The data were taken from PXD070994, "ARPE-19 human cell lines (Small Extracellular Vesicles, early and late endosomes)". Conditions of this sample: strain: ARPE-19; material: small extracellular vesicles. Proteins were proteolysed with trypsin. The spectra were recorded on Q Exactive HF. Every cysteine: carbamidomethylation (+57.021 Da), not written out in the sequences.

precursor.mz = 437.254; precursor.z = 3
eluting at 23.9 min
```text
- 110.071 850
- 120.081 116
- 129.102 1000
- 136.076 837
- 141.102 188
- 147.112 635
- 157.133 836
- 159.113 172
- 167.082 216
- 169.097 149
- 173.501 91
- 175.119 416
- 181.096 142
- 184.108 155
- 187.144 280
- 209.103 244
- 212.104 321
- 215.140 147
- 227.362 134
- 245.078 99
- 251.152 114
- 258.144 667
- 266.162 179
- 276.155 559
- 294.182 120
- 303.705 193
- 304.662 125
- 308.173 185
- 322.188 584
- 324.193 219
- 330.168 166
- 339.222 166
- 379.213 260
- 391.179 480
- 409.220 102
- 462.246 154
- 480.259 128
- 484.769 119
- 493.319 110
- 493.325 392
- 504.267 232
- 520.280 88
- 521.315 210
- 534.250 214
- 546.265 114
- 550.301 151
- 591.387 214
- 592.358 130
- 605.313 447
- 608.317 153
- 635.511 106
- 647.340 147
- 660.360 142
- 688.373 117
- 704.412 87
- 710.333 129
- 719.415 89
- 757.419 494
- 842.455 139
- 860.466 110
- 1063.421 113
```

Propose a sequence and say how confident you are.
ALHKAALTIDEK
Reliability: near certain

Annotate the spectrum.
110.07  imm. H
129.10  y1-H2O
147.11  y1
157.13  a2
258.14  y2-H2O
276.16  y2
322.19  b3
330.17  int. TID
391.18  y3
493.33  a5
504.27  y4
521.32  b5
592.36  b6
605.31  y5
842.46  y8-H2O
860.47  y8

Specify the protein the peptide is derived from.
Alpha-1-antiproteinase (SERPINA1, P34955, Bos taurus), residues 354 to 365.